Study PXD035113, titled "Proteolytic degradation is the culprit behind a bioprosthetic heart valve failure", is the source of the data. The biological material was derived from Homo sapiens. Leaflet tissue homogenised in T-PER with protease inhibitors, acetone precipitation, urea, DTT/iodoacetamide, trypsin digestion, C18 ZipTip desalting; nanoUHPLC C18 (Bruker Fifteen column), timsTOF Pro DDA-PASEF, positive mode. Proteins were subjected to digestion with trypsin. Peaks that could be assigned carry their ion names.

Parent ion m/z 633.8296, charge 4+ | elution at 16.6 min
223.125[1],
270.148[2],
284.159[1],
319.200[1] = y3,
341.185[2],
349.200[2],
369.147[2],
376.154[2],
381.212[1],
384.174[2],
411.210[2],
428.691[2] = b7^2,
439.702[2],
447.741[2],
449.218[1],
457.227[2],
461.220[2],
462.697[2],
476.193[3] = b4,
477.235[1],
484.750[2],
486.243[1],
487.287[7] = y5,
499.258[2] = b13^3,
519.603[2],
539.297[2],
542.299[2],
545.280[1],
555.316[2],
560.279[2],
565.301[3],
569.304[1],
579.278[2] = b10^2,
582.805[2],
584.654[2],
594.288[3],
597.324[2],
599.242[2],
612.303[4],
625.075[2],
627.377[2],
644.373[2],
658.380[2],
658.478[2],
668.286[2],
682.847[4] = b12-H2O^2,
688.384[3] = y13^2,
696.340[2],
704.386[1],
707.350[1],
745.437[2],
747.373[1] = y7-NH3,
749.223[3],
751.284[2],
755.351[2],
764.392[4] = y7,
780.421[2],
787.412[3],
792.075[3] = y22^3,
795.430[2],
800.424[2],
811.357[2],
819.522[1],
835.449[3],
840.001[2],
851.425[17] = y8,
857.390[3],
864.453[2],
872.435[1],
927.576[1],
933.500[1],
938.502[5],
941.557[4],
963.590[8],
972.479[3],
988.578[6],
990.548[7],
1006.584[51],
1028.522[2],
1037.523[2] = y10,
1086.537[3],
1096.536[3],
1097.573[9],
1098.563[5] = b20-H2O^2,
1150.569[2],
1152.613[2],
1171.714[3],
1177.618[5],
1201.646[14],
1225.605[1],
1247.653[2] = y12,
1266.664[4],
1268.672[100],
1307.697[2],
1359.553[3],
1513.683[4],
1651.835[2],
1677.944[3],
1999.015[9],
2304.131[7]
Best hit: (+57.02)-TSETKHDTSLKPISVSYNPATAK (unlikely) / TSE(+57.02)TKHDTSLKPISVSYNPATAK (unlikely) / TSETKH(+57.02)DTSLKPISVSYNPATAK (unlikely)
The doubt is over which residue is modified.
Measured neutral mass: 2531.289 Da